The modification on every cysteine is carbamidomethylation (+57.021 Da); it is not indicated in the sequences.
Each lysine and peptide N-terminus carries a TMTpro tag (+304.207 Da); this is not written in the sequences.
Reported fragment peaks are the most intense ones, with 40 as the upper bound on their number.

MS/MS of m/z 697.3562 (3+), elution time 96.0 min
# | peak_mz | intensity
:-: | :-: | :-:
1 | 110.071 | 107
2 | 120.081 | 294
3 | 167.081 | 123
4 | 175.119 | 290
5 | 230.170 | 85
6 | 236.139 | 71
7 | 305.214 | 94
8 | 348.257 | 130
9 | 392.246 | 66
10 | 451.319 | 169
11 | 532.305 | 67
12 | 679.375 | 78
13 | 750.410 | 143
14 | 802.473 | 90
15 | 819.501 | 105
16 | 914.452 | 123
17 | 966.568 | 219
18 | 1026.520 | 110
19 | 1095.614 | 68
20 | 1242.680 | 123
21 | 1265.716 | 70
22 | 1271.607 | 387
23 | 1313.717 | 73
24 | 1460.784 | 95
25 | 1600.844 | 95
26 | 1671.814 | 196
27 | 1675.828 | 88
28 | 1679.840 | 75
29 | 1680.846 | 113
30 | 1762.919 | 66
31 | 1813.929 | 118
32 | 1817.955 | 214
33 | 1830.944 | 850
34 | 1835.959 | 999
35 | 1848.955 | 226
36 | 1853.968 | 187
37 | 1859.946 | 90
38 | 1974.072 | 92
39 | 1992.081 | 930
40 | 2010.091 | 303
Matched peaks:
  175.119 y1 +R
  819.501 y4 +PKD
  966.568 y5 +F
  1095.614 y6 +E
  1242.680 y7 +F
  1313.717 y8 +A
  1460.784 y9 +F
  392.246 b1 +S
  802.473 y4-NH3
  1600.844 y11-H3PO4
  532.305 b3-H3PO4
  679.375 b4-H3PO4
  750.410 b5-H3PO4
  1026.520 b7-H3PO4
  120.081 F immonium
  305.214 cleaved tag
Assignment: SAS(+79.97)FAFEFPKDR (0.95)
Modifications: phosphorylation on S3; Molecular formula: C81[13C]14H143N18[15N]4O28P; Mass error: -3.0 ppm; Backbone bonds with an ion: 8 of 11; Measured neutral mass: 2089.047 Da

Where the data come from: The material is from Rattus norvegicus. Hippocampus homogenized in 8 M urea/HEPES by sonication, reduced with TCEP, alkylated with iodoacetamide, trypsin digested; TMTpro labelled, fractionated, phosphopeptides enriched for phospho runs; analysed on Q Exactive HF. Protein digestion was performed with trypsin. The spectra were recorded on Q Exactive HF.